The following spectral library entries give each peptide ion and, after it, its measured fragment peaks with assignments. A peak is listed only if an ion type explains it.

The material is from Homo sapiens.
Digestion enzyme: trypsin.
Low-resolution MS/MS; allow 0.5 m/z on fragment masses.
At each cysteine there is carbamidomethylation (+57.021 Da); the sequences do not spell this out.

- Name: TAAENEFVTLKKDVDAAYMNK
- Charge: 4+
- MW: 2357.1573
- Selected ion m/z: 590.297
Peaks
m/z 145.07 (100) a2
m/z 147.08 (18) y1
m/z 173.08 (91) b2
m/z 187.07 (58) b4^2
m/z 226.15 (22) b3-H2O
m/z 244.04 (33) b3
m/z 261.17 (21) y2
m/z 373.09 (14) b4
m/z 392.20 (23) y3
m/z 555.14 (25) y4
m/z 581.75 (21) y15^3
m/z 626.27 (16) y5
m/z 697.34 (24) y6
m/z 700.31 (41) b19^3
m/z 705.94 (17) y18^3
m/z 748.77 (26) y13^2
m/z 798.31 (28) y14^2
m/z 812.30 (17) y7
m/z 871.90 (24) y15^2
m/z 936.49 (14) y16^2
m/z 993.86 (27) y17^2
Posterior probability: 99%